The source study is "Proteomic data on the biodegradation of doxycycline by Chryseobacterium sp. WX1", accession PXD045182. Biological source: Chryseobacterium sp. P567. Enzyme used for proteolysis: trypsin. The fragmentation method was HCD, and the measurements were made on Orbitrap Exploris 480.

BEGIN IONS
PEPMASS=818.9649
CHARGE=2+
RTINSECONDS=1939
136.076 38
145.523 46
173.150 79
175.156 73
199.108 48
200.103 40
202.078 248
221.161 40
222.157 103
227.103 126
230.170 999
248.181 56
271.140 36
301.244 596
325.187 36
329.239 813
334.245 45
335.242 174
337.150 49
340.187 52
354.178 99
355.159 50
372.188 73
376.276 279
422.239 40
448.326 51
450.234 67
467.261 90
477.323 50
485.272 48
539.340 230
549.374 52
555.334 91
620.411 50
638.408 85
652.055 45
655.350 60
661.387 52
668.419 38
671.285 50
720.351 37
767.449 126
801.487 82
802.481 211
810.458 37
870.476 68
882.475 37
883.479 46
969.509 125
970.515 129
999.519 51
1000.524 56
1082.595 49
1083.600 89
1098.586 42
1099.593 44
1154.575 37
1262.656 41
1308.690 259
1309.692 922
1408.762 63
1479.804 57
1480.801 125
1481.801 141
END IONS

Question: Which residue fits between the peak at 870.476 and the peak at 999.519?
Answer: Spacing 129.043 -> glutamate (E), residue mass 129.043.

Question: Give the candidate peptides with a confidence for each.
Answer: [+229.1629]-VPEISDEVYK[+229.1629]
Confidence in the match: almost certain
Competing matches: n/a

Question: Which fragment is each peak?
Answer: 136.076: immonium Y; 230.170: whole tag; 301.244: a1; 329.239: b1; 340.187: int. PEI; 376.276: y1; 539.340: y2; 555.334: b3; 638.408: y3; 668.419: b4; 671.285: int. PEISDE; 767.449: y4; 810.458: p-NH3++; 870.476: b6; 882.475: y5; 969.509: y6; 970.515: y6 M+1; 999.519: b7; 1000.524: b7 M+1; 1082.595: y7; 1098.586: b8; 1099.593: b8 M+1; 1308.690: y9

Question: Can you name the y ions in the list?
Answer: y1, y2, y3, y4, y5, y6, y7 and y9.